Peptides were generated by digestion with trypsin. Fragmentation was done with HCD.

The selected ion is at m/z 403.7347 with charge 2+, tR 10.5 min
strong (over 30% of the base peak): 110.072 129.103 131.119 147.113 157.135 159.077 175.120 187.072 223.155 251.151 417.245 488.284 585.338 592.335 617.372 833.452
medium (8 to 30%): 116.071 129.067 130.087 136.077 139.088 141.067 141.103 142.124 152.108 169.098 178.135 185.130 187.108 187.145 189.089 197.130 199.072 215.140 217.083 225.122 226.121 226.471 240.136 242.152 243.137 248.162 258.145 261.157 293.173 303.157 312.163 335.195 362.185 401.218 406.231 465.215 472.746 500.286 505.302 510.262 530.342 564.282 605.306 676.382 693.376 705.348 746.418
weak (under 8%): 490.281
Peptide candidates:
1. LTSVASTK [very strong]
Mass error: +0.4 ppm | Bond coverage: 7 of 7 | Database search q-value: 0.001 | Measured neutral mass: 805.455 Da
Matched peaks: 129.103 = y1-H2O+, 130.087 = y1-NH3+, 147.113 = y1+, 187.145 = a2+, 197.130 = b2-H2O+, 215.140 = b2+, 248.162 = y2+, 335.195 = y3+, 406.231 = y4+, 505.302 = y5+, 592.335 = y6+, 693.376 = y7+